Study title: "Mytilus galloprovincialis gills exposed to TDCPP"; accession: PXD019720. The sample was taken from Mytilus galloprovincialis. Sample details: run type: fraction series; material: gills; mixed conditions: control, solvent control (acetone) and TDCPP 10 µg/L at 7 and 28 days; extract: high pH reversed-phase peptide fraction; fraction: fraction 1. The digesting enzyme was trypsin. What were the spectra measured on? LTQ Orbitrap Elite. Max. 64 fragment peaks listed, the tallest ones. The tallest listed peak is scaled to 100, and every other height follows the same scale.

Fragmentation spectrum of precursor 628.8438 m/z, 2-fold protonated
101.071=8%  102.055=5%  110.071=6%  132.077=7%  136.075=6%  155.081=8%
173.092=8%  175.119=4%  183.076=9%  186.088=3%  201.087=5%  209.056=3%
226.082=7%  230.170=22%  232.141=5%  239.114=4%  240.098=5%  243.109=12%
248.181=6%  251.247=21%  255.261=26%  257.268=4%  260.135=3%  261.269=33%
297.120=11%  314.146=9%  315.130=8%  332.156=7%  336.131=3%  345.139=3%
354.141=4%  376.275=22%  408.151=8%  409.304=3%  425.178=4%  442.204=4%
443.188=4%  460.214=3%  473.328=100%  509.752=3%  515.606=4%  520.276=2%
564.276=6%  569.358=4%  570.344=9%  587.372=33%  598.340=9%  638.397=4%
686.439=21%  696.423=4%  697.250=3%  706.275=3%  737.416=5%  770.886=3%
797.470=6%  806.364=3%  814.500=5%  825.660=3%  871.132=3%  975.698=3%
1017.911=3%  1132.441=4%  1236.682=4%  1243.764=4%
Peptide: EANQQVNPK[TMT6plex] (very strong, 99%)
Modifications: a TMT 6/10/11-plex tag on K9 | Theoretical neutral mass: 1255.6724 Da | Matched intensity: 55% | Bonds covered: 7 of 8 | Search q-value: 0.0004 | Measured neutral mass: 1255.673 Da | Order taken from the database: E1-A2
Peak labels: 473.328 [y2]; 587.372 [y3]; 376.275 [y1]; 230.170 [tag ion]; 686.439 [y4]; 243.109 [NQ internal]; 297.120 [b3-H2O]; 183.076 [b2-H2O]; 314.146 [ANQ internal]; 570.344 [y3-NH3]; 315.130 [b3]; 173.092 [a2]; 101.071 [imm. Q]; 797.470 [y5-NH3]; 201.087 [b2]; 814.500 [y5]; 102.055 [a1]; 443.188 [b4]; 425.178 [b4-H2O]; 442.204 [ANQQ internal]; 569.358 [y3-H2O]; 186.088 [AN internal]